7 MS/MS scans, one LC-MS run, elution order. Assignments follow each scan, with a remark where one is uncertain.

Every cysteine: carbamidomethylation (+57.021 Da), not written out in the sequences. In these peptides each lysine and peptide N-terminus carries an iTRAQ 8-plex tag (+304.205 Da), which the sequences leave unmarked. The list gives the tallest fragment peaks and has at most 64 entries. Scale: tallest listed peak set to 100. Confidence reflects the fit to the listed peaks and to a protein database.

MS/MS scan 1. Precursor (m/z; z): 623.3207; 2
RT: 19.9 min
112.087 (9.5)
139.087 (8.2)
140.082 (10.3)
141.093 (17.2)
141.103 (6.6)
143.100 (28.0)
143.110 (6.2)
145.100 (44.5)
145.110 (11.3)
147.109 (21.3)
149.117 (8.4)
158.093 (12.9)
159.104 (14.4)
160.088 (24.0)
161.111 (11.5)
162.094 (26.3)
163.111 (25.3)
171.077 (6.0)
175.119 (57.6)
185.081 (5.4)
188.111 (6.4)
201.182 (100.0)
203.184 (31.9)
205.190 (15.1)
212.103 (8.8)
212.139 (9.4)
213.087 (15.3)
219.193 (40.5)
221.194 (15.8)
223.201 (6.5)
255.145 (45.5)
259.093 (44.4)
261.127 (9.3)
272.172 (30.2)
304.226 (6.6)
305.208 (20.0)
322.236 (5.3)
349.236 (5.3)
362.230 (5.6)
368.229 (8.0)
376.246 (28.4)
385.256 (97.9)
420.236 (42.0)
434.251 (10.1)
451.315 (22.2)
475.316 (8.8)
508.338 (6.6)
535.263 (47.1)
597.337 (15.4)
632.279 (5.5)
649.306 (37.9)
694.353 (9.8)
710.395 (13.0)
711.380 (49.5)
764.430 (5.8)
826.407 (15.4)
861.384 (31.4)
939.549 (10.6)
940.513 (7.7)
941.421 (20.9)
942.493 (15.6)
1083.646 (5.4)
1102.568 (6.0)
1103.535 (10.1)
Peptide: DDNPN[+0.9840]LPR (very high, 99%)
Labelled peaks: immonium R-NH3 = 112.09; y1-NH3 = 158.09; y1 = 175.12; y2-NH3 = 255.15; y2 = 272.17; y3-NH3 = 368.23; y3 = 385.26; b1 = 420.24; b2 = 535.26; y5 = 597.34; b3-NH3 = 632.28; b3 = 649.31; y6-NH3 = 694.35; y6 = 711.38; y7 = 826.41; b5 = 861.38

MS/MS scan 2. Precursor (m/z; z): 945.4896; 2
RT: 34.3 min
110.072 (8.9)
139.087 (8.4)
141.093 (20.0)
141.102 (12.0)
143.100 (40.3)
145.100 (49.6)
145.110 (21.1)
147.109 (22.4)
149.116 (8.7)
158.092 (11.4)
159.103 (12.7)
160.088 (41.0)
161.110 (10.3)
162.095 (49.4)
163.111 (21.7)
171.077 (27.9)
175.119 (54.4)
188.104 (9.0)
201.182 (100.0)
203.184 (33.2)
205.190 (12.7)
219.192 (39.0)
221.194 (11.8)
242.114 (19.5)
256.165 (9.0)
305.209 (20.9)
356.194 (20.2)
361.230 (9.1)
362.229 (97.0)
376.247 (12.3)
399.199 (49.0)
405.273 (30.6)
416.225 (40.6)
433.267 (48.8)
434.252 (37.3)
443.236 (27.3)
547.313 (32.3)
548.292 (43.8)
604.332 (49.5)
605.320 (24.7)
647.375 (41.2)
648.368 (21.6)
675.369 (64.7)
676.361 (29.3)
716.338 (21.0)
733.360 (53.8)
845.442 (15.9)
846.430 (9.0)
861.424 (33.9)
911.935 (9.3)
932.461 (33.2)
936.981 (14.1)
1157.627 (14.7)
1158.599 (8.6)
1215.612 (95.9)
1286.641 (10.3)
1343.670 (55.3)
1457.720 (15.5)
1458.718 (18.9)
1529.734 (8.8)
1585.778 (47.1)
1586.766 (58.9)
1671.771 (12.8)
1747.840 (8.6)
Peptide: GANGAP[+15.9949]GIAGAP[+15.9949]GFP[+15.9949]GAR (moderate, 75%); else anything else (very low, 25%)
Labelled peaks: y1-NH3 = 158.09; internal P[+15.9949]G = 171.08; y1 = 175.12; internal GAP[+15.9949] = 242.11; b1 = 362.23; y4-NH3 = 399.20; a2 = 405.27; y4 = 416.23; b2 = 433.27; b3 = 547.31; b4 = 604.33; a5 = 647.38; b5 = 675.37; y7-NH3 = 716.34; y7 = 733.36; b7 = 845.44; y9 = 861.42; y10 = 932.46; p-NH3++ = 936.98; b11 = 1157.63; y13 = 1215.61; y14 = 1286.64; y15 = 1343.67; y16 = 1457.72; y16 M+1 = 1458.72

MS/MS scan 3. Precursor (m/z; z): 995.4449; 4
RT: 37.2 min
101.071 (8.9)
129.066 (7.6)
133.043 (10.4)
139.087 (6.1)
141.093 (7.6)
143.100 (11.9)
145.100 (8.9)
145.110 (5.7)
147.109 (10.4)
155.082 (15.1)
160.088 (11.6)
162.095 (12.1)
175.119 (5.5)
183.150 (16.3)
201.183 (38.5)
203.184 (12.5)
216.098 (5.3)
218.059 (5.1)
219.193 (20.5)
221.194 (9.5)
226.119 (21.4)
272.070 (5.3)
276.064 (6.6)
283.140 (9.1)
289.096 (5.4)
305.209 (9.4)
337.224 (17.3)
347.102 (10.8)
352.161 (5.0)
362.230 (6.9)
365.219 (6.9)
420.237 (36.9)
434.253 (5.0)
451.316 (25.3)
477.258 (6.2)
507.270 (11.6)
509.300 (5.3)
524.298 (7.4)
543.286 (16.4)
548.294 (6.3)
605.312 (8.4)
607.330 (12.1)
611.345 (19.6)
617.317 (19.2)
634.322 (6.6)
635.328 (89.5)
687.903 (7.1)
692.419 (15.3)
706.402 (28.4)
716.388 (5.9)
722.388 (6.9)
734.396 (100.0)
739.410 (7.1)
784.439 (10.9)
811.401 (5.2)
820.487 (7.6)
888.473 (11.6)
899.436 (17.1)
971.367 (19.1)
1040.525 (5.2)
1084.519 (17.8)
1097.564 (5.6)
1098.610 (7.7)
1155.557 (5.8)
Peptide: DSQVPGPIGCNCDPQGSVSSQCDAAGQCQCK isolated at M+3 (moderate, 75%); else DSQVPGPIGCN[+0.9840]CDPQGSVSSQCDAAGQCQCK isolated at M+2 (very low, 10%); else anything else (very low, 15%)
Labelled peaks for the leading candidate: immonium Q = 101.07; internal AG = 129.07; immonium C(cam) = 133.04; internal PG = 155.08; internal SQ = 216.10; internal GC = 218.06; internal PQ = 226.12; internal CD = 276.06; internal PQG = 283.14; internal QC = 289.10; cleaved tag = 305.21; internal CDA = 347.10; internal PGPI = 365.22; b1 = 420.24; y1 = 451.32; b2 = 507.27; a3 = 607.33; y2 = 611.35; b3-H2O = 617.32; b3 = 635.33; a4 = 706.40; b4-H2O = 716.39; y3-NH3 = 722.39; b4 = 734.40; y3 = 739.41; b6 = 888.47; y4 = 899.44; y6 = 1084.52; b8 = 1098.61; y7 = 1155.56

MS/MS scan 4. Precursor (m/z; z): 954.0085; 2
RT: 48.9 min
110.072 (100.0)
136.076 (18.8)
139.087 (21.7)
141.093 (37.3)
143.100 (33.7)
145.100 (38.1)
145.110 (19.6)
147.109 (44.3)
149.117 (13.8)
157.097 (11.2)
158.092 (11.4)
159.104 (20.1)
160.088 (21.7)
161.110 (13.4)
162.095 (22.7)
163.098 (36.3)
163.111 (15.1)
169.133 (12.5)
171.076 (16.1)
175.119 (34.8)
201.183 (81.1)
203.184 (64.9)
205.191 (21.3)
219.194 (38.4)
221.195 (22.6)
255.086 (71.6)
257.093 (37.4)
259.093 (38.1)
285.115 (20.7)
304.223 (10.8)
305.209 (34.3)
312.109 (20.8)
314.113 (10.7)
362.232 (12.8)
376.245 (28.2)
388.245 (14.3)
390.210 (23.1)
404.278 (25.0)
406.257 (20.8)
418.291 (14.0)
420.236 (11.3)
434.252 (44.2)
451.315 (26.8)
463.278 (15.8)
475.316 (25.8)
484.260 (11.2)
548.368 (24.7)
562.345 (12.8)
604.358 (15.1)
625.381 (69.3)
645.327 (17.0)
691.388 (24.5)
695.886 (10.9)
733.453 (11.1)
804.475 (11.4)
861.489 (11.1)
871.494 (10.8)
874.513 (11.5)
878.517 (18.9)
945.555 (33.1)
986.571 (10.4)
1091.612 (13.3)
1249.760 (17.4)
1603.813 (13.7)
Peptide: EIGVGCDLLPSQTGR isolated at M+1 (moderate, 65%); else anything else (very low, 35%)
Labelled peaks: y1-NH3 = 158.09; y1 = 175.12; cleaved tag = 305.21; a1 = 406.26; b1 = 434.25; b3 = 604.36; y6 = 645.33; y8 = 871.49

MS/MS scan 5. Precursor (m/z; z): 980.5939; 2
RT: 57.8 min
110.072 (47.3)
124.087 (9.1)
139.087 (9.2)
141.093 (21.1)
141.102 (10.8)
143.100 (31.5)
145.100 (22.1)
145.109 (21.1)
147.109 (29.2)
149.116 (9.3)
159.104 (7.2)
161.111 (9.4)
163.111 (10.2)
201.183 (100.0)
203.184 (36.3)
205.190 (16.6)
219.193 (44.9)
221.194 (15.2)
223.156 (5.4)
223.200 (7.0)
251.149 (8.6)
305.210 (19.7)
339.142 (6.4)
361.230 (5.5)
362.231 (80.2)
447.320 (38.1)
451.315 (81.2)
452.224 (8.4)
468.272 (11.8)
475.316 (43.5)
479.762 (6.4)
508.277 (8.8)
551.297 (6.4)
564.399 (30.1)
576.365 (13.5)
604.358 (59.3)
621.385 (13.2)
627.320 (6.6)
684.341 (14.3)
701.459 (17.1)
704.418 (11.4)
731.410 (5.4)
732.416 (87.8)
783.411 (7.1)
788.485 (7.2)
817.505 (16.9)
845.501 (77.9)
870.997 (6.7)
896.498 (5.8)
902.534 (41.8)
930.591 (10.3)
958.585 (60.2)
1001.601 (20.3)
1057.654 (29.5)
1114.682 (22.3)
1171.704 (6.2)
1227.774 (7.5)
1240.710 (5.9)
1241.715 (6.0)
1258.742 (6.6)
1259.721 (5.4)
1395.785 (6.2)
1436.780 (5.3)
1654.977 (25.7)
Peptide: GLEQLLVGGSHLK isolated at M+1 (very high, 99%)
Labelled peaks: immonium H = 110.07; internal HL-CO = 223.16; internal HL = 251.15; cleaved tag = 305.21; internal GGSH = 339.14; b1 = 362.23; a2 = 447.32; y1 = 451.32; b2 = 475.32; y2 = 564.40; a3 = 576.37; b3 = 604.36; y3 = 701.46; a4 = 704.42; b4 = 732.42; y4 = 788.49; a5 = 817.51; b5 = 845.50; y6 = 902.53; a6 = 930.59; b6 = 958.59; y7 = 1001.60; b7 = 1057.65; b8 = 1114.68; b9 = 1171.70; y9 = 1227.77; b10-H2O = 1240.71; b10-H2O M+1 = 1241.72; b11 = 1395.79

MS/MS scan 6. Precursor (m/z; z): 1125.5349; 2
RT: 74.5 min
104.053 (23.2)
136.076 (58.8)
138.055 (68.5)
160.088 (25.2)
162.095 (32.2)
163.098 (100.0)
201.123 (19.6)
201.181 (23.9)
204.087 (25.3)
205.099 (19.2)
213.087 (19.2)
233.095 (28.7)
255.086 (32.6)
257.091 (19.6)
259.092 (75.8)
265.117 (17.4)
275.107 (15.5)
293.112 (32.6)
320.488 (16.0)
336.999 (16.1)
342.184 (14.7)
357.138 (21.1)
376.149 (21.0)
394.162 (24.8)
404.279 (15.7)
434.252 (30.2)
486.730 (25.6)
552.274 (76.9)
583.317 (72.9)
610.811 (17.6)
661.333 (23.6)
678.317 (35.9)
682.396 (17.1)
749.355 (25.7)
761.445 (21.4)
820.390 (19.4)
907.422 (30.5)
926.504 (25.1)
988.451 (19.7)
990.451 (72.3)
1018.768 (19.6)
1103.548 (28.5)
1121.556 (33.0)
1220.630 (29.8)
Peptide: EEDAASTLVTGSEYETML (high, 90%)
Labelled peaks: immonium M = 104.05; immonium Y = 136.08; b1 = 434.25; b3 = 678.32; b4 = 749.36; b5 = 820.39; b6 = 907.42; b7-H2O = 990.45; b8-H2O = 1103.55; b8 = 1121.56; b9 = 1220.63

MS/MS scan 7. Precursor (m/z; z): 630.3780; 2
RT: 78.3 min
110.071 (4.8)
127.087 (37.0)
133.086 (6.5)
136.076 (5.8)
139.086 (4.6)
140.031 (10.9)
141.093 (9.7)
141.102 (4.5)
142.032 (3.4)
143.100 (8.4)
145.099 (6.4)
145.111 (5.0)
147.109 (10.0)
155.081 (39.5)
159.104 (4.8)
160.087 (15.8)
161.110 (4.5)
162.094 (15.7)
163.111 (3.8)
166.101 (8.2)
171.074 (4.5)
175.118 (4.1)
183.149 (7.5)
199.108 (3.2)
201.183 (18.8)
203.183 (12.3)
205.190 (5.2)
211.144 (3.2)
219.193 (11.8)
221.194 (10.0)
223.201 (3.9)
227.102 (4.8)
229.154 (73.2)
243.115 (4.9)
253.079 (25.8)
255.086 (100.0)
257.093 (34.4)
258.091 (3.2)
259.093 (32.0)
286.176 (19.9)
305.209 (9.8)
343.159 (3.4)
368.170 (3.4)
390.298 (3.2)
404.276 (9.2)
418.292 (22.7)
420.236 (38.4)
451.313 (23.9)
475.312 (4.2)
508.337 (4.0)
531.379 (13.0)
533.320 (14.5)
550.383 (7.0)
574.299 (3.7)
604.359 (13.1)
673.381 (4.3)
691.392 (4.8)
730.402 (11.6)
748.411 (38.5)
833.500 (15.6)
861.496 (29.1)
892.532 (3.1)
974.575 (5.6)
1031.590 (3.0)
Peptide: DIASGLIGPL (very high, 99%)
Labelled peaks: y2-H2O = 211.14; y2 = 229.15; y3 = 286.18; b1 = 420.24; b2 = 533.32; b3 = 604.36; b4-H2O = 673.38; b4 = 691.39; b5-H2O = 730.40; b5 = 748.41; a6 = 833.50; b6 = 861.50; b7 = 974.58; b8 = 1031.59

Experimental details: The sample was obtained from Homo sapiens. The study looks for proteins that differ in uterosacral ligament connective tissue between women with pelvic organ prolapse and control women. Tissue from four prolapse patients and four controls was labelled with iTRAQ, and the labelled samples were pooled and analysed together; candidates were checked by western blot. Sample conditions: material: uterosacral ligament connective tissue. Proteolysis: trypsin. Instrument used: Q Exactive.